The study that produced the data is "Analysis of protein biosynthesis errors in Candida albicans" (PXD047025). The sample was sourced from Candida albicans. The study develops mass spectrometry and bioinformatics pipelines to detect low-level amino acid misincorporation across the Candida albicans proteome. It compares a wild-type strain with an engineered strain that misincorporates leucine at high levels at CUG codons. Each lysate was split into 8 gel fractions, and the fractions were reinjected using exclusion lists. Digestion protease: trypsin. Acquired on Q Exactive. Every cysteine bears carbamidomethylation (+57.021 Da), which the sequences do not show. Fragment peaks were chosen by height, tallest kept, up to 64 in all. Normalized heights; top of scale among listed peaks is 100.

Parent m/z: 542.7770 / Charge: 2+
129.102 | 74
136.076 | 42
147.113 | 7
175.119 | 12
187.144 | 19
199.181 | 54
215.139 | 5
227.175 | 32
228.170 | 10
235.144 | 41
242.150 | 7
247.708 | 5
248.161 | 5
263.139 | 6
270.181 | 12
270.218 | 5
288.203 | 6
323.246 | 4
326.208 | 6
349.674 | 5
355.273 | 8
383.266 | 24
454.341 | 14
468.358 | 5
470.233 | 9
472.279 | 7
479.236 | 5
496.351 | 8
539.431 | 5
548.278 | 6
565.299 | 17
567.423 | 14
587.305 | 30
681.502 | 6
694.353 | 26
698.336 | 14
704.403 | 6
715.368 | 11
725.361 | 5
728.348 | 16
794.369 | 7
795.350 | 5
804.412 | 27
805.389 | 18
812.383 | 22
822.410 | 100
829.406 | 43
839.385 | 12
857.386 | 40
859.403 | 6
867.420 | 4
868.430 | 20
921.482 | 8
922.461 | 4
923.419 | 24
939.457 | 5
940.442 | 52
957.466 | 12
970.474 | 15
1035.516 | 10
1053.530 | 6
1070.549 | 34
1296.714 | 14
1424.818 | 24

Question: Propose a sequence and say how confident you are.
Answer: {"YVQENYIR": 0.99}

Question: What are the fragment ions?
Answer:
- 175.119: y(1)
- 288.203: y(2)
- 694.353: y(5)
- 822.410: y(6)
- 921.482: y(7)
- 263.139: b(2)
- 548.278: y(4)-NH3
- 805.389: y(6)-NH3
- 235.144: a(2)
- 136.076: immonium Y